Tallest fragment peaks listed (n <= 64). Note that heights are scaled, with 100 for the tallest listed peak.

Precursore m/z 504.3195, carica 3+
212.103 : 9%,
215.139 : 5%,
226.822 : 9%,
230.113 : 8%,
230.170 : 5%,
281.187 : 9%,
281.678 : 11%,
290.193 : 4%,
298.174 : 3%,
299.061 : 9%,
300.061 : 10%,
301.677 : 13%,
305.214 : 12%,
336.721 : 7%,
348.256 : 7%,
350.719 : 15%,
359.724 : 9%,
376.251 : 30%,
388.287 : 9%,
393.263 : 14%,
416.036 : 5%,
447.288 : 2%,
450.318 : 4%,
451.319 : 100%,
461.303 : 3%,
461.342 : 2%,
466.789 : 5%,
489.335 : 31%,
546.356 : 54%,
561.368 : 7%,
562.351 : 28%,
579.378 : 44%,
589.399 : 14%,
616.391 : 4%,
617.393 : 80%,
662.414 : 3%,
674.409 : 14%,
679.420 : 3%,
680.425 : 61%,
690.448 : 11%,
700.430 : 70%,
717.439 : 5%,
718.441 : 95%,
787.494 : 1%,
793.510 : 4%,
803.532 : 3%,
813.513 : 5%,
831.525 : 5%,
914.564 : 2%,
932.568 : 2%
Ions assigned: 451.319 [y1] | 579.378 [y2] | 290.193 [y2²⁺] | 680.425 [y3] | 793.510 [y4] | 376.251 [b1] | 489.335 [b2] | 546.356 [b3] | 617.393 [b4] | 718.441 [b5] | 831.525 [b6] | 932.568 [b7] | 561.368 [y2-H2O] | 562.351 [y2-NH3] | 281.678 [y2-NH3²⁺] | 662.414 [y3-H2O] | 700.430 [b5-H2O] | 813.513 [b6-H2O] | 914.564 [b7-H2O] | 348.256 [a1] | 461.342 [a2] | 589.399 [a4] | 690.448 [a5] | 803.532 [a6] | 212.103 [int TQ-H2O] | 215.139 [int TI] | 230.113 [int TQ] | 305.214 [tag ion]
Sequence: [TMTpro]-ALGATITQK[TMTpro] [99%]
Modified residues: a TMTpro tag on the N-terminus and a TMTpro tag on K9 | Elemental formula: C55[13C]14H121N13[15N]4O19 | Calculated monoisotopic mass: 1509.9376 Da | Mass error: -0.6 ppm | Bond coverage: 8 of 8 | From protein: UDP-N-acetylglucosamine 1-carboxyvinyltransferase (murA, Q6MRK7) | Neutral mass: 1509.937 Da

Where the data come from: The sample under study is from Bdellovibrio bacteriovorus HD100. Sample details: strain: HD100 and K-12 MG1655; material: cell pellet; genotype: wild type; medium: Ca/HEPES buffer. The sample was digested using trypsin. Recorded on Orbitrap Fusion Lumos.